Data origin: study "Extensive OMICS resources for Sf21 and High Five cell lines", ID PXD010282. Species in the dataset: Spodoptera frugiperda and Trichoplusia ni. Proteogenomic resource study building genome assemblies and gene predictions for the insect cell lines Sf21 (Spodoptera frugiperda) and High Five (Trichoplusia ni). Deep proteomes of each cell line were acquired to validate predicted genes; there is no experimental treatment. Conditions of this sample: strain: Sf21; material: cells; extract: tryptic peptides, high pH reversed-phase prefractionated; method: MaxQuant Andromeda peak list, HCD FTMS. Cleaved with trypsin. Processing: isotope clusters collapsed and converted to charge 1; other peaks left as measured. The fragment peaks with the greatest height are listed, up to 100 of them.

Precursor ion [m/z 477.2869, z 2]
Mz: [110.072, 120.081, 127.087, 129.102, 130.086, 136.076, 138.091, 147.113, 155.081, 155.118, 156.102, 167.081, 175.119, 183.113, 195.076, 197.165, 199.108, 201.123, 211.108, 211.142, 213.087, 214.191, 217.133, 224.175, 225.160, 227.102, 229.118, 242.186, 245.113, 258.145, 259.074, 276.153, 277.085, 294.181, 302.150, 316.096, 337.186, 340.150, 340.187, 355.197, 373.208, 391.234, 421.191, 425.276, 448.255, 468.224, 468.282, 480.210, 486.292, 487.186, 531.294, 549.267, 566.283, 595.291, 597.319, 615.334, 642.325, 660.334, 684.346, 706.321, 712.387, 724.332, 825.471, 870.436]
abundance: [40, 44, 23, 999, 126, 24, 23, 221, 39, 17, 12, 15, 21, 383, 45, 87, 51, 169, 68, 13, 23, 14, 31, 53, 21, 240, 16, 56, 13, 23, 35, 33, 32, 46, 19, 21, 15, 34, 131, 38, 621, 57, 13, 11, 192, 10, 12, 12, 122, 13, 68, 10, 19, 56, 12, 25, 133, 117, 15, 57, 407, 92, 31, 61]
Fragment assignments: 147.113 y1 +K; 276.153 y2 +E; 373.208 y3 +P; 486.292 y4 +I; 615.334 y5 +E; 712.387 y6 +P; 825.471 y7 +L; 242.186 b2 +KL; 468.282 b4 +PE; 129.102 y1-H2O; 130.086 y1-NH3; 258.145 y2-H2O; 355.197 y3-H2O; 597.319 y5-H2O; 224.175 b2-H2O; 225.160 b2-NH3; 214.191 a2; 340.187 int. LPE; 566.283 int. PEIPE
Match: KLPEIPEK [0.99]
Modifications: none; Chemical formula: C44H76N10O13; Monoisotopic mass: 952.5593 Da; Precursor error: -0.1 ppm; Cleavages seen: 7 of 7; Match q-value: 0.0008; Neutral mass: 952.559 Da; Order taken from the database: none